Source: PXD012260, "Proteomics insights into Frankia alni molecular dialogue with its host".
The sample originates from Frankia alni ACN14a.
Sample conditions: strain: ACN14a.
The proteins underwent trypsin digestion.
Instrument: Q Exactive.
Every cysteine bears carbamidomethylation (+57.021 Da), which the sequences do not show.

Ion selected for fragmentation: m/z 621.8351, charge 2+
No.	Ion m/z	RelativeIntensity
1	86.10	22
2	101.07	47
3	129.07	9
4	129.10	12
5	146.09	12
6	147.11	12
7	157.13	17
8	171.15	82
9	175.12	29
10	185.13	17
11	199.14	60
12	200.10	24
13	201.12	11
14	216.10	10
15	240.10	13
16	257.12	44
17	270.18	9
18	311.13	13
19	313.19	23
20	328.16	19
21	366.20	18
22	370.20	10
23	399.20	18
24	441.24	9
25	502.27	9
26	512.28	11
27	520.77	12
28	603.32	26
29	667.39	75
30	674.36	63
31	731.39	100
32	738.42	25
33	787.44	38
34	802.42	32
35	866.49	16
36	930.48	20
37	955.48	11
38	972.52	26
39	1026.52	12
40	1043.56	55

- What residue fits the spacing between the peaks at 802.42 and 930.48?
  They sit 128.06 apart, and that matches glutamine (Q) (residue mass 128.06).

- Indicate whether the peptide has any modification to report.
  Yes, the peptide is modified: oxidation on M10.

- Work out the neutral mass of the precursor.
  Subtract 1.00728 from the m/z and multiply the result by 2: 1241.656 Da.

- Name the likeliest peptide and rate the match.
  IAQQAPAAGM(+15.99)LR
Confidence: 0.99
Lower-ranked matches: none

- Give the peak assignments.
  imm L/I 86.10
imm Q 101.07
a2+ 157.13
y1+ 175.12
b2+ 185.13
int AAG 200.10
b3+ 313.19
int AQQ 328.16
y7++ 366.20
int AQQA 399.20
b5+ 512.28
y7-CH4SO+ 667.39
y7+ 731.39
y8-CH4SO+ 738.42
y8+ 802.42
y9-CH4SO+ 866.49
y9+ 930.48

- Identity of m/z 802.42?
  The peak at m/z 802.42 is the ion y8+, which here means the last 8 residues (APAAGMLR), charge 1+.

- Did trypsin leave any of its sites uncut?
  None were missed.

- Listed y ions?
  y1, y7, y8 and y9.

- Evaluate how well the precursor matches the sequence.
  The error is +0.5 ppm relative to the theoretical m/z of 621.8348.